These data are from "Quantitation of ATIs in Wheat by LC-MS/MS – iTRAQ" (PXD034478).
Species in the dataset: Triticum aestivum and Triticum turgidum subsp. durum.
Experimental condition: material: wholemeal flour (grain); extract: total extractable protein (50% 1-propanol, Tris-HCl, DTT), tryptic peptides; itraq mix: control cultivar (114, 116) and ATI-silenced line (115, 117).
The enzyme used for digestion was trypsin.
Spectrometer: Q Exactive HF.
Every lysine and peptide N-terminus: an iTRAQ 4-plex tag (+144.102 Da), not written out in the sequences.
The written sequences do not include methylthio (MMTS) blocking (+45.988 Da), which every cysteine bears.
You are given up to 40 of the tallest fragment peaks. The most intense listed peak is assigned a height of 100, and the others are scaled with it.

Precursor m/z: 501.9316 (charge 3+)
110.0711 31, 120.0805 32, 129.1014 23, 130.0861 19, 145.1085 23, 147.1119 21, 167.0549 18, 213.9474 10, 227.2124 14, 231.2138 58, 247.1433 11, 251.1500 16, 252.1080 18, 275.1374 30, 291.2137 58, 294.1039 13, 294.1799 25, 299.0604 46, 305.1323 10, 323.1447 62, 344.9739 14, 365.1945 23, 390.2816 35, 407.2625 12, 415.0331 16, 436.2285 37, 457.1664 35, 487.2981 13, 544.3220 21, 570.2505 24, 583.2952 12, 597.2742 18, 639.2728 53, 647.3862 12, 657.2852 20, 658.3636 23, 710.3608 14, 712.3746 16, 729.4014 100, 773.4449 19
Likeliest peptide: CYISLSEQVK
Confidence: confident, 99%
Mods: only the fixed ones
Chemical formula: C60[13C]6H110N14[15N]2O19S2
Monoisotopic mass: 1502.7717 Da
Precursor mass error: +0.9 ppm
Explained intensity: 26%
Bond coverage: 7 of 9
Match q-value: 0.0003
Residues the ladder does not order: L5-S6, E7-Q8
Ions assigned: 291.2137 = y1+, 390.2816 = y2+, 647.3862 = y4+, 294.1039 = b1+, 457.1664 = b2+, 570.2505 = b3+, 657.2852 = b4+, 639.2728 = b4-H2O+, 145.1085 = tag ion